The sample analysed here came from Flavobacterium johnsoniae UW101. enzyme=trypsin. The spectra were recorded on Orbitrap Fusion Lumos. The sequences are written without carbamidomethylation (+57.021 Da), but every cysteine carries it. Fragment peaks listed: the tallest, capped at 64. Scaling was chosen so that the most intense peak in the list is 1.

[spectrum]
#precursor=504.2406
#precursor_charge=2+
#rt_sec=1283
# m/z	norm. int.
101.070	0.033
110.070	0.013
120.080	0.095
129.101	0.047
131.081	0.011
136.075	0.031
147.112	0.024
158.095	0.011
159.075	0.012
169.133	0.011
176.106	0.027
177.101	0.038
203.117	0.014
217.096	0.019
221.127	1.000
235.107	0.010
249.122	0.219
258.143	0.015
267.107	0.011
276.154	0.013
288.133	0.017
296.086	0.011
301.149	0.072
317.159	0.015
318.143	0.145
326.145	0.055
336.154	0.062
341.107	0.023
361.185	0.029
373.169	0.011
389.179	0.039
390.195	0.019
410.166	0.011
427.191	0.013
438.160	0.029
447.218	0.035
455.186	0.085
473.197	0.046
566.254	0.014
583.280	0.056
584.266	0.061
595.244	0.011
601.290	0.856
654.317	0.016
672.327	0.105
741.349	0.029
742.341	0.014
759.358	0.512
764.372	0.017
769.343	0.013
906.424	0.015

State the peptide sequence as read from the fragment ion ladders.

The precursor appears at m/z 504.2406 with charge 2+; its neutral mass is 1006.467 Da.

Reading from the C-terminal end, the y series starts at water plus a proton (19.018):
y1 147.112: +128.094 = K
y2 276.154: +129.042 = E
y3 390.195: +114.041 = N
y4 447.218: +57.023 = G
y6 601.290: +154.072 = a gap, perhaps G + P
y7 672.327: +71.037 = A
y8 759.358: +87.031 = S
y9 906.424: +147.066 = F
From the last y ion to the intact peptide (MH+): 101.05 = T

Reading from the N-terminal end, the b series starts at a proton (1.007):
b2 249.122: +248.115 = a gap, perhaps F + T
b3 336.154: +87.032 = S

From these steps alone: TFSA<gap 154.072>GNEK.

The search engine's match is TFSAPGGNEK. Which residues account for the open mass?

154.072 = PG (calculated 154.074)
Its calculated mass is 1006.472 Da, and the precursor gives 1006.467.

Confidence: 99%
Ion assignments:
ion	m/z
a2	221.127
y6	601.290
y8	759.358
b2	249.122
b3-H2O	318.143
y7	672.327
F immonium	120.080
internal-PGGNE	455.186
y6++	301.149
b3	336.154
y6-NH3	584.266
y6-H2O	583.280
internal-PGGN	326.145
y1-H2O	129.101
b4-H2O	389.179
y4	447.218
y8-H2O	741.349
y1	147.112
y3	390.195
internal-FS-H2O	217.096
y7-H2O	654.317
y2-H2O	258.143
y9	906.424
y2	276.154
internal-SA	159.075
y3-NH3	373.169
internal-SA-CO	131.081
internal-FS	235.107